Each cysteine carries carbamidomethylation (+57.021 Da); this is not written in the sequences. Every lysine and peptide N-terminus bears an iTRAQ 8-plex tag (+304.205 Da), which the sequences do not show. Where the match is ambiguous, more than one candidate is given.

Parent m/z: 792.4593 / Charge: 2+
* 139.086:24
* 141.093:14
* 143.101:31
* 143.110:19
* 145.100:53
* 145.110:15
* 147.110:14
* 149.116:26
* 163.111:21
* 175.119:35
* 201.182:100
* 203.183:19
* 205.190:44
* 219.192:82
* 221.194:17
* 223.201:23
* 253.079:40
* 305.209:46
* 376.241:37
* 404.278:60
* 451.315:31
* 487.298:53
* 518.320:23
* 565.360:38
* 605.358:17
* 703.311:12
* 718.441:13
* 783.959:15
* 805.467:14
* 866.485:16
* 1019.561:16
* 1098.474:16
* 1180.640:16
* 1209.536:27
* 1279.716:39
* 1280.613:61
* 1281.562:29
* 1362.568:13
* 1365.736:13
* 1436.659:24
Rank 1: VNSLSVDNK
Estimated confidence: 99%
Next best: -
Mods: only the fixed ones | Chemical formula: C54[13C]14H118N18[15N]2O22 | Calculated mass: 1582.9140 Da | Precursor mass error: -6.3 ppm | Intensity explained: 24% | Backbone bonds with an ion: 7 of 8 | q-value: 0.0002 | Protein: Innexin (inx, A0A3R7SYY6) | Precursor neutral mass: 1582.904 Da | Residues the ladder does not order: V6-D7
Fragment assignments: 305.21 = cleaved tag | 404.28 = b1 | 451.32 = y1 | 518.32 = b2 | 565.36 = y2 | 605.36 = b3 | 718.44 = b4 | 805.47 = b5 | 866.49 = y5 | 1019.56 = b7 | 1180.64 = y8

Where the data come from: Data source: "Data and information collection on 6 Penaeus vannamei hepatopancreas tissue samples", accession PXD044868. The sample comes from Penaeus vannamei. The sample: material: hepatopancreas; treatment: white spot syndrome virus infection; time: 12 h post infection. Cleaved with trypsin. Instrument: Q Exactive HF.